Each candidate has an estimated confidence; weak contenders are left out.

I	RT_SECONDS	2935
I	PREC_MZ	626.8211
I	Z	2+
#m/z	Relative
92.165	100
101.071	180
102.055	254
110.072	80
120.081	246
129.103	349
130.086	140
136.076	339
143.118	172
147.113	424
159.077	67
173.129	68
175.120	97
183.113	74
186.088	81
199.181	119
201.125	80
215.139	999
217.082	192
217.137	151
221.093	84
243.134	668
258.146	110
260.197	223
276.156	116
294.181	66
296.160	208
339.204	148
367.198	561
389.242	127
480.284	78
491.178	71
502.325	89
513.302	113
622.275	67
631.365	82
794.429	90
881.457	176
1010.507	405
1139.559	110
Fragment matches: imm E = 102.055, y1-H2O+ = 129.103, y1-NH3+ = 130.086, imm Y = 136.076, y1+ = 147.113, a2+ = 215.139, internal-ES = 217.082, b2+ = 243.134, y2-H2O+ = 258.146, y2+ = 276.156, y3+ = 389.242, y4+ = 502.325, b5+ = 622.275, y5+ = 631.365, y6+ = 794.429, y7+ = 881.457, y8+ = 1010.507, y9+ = 1139.559
First choice: LEESYELIEK
Match confidence: confident
Close rivals: none close
Mods: none; Formula: C56H89N11O21; Calculated mass: 1251.6234 Da; Precursor error: +3.3 ppm; Intensity explained: 61%; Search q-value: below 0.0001; From protein: Phospholipid-transporting ATPase IA (Atp8a1, P70704); Location: 640-649; Species: Mus musculus; Neutral mass: 1251.628 Da; Order not fixed by the main ion series: none

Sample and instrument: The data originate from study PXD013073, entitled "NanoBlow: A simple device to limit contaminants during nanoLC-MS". Sample from Mus musculus. Recorded for this sample: material: brain tryptic digest; dose: 100 ng peptide injected. Enzyme used for proteolysis: trypsin. Run on Q Exactive, fragmented with HCD.